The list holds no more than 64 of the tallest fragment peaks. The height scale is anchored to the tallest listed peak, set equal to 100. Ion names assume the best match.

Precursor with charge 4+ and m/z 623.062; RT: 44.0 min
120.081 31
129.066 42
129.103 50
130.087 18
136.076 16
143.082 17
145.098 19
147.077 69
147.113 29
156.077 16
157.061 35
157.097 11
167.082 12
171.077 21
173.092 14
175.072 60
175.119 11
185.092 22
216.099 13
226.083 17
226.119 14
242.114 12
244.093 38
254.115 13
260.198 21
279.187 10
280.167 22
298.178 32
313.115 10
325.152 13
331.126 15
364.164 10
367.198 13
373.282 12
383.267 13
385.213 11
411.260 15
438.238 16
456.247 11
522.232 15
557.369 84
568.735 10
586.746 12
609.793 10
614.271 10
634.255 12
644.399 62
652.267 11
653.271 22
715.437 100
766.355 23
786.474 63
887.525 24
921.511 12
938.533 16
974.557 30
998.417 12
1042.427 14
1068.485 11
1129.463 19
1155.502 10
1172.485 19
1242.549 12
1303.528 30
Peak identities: 147.11: y1, 260.20: y2, 373.28: y3, 557.37: y5, 279.19: y5(2+), 644.40: y6, 715.44: y7, 786.47: y8, 887.53: y9, 974.56: y10, 175.07: b2, 1172.49: b12, 586.75: b12(2+), 1303.53: b13, 652.27: b13(2+), 129.10: y1-H2O, 130.09: y1-NH3, 157.06: b2-H2O, 244.09: b3-H2O, 331.13: b4-H2O, 147.08: a2, 143.08: AA internal, 145.10: TA-CO internal, 157.10: SP-CO internal, 167.08: SP-H2O internal, 173.09: TA internal, 185.09: SP internal, 216.10: SQ internal, 226.12: QP internal, 280.17: PSL-H2O internal, 298.18: PSL internal, 364.16: PEH internal, 411.26: PSLI internal, 522.23: PEHSA internal, 653.27: PEHSAM internal
Match: SSSSSSQPEHSAMLVSTAASPSLIK, 0.99
Calculated monoisotopic mass: 2488.2115 Da
Matched intensity: 70%
Bond coverage: 12 of 24
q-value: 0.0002
Protein's organism: Homo sapiens
Residues whose order the peaks leave open: S3-A12, L14-V15, P21-S22

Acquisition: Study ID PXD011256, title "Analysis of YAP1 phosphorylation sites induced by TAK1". Sampled organism(s): Homo sapiens. Recorded for this sample: strain: HEK293T; material: cells; genotype: Flag-YAP with HA-TAK1 overexpression; extract: anti-Flag immunoprecipitate (YAP). The protease used was trypsin. Spectra from LTQ Orbitrap Elite, fragmentation method HCD.